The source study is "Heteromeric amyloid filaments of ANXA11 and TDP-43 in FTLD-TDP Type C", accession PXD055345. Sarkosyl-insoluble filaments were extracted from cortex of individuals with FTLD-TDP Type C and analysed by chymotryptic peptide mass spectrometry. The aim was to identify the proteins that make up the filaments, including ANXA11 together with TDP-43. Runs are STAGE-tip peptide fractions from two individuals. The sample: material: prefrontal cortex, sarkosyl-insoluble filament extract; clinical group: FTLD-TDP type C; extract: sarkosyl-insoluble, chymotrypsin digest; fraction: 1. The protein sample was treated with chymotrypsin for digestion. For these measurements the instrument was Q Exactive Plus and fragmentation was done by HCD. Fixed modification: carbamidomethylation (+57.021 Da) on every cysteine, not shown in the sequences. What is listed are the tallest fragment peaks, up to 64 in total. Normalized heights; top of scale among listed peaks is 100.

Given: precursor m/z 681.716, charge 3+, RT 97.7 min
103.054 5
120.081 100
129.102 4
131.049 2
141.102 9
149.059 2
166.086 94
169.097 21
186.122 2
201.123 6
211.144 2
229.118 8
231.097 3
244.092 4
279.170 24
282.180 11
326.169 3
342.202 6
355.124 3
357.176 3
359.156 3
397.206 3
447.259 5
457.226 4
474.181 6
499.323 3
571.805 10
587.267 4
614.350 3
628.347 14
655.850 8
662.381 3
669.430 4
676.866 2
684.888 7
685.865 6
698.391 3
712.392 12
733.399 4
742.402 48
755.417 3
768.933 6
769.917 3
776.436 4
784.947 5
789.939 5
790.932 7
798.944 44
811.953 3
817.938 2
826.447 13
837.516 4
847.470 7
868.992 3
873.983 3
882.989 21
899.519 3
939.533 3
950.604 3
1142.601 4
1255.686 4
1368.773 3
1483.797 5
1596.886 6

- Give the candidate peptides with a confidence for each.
  KKELGLTEQDIIDLPALF - firm

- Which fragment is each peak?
  y1 = 166.086, y2 = 279.170, y4 = 447.259, b2^2+ = 129.102, b4 = 499.323, b6 = 669.430, b8 = 899.519, b10 = 1142.601, b10^2+ = 571.805, b11 = 1255.686, b11^2+ = 628.347, b12 = 1368.773, b12^2+ = 684.888, b13 = 1483.797, b13^2+ = 742.402, b14 = 1596.886, b14^2+ = 798.944, b15^2+ = 847.470, b16^2+ = 882.989, b17^2+ = 939.533, b13-H2O^2+ = 733.399, b14-H2O^2+ = 789.939, b16-H2O^2+ = 873.983, PA-CO internal = 141.102, PA internal = 169.097, DI-CO internal = 201.123, LP internal = 211.144, DI internal = 229.118, TE internal = 231.097, QD internal = 244.092, LPA internal = 282.180, DLP internal = 326.169, DII internal = 342.202, QDI internal = 357.176, TEQ internal = 359.156, DLPA internal = 397.206, DIID internal = 457.226, TEQD internal = 474.181, immonium F = 120.081

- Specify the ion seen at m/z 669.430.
  m/z 669.430 is labelled b6, which refers to the first 6 residues (KKELGL), charge 1+.

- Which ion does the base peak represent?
  You are looking at immonium F at m/z 120.081, which corresponds to the immonium ion of phenylalanine.

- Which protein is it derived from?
  Protein-arginine deiminase type-2 (PADI2, Q9Y2J8), residues 556 to 573.

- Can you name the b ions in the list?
  b2, b4, b6, b8, b10, b11, b12, b13, b14, b15, b16 and b17.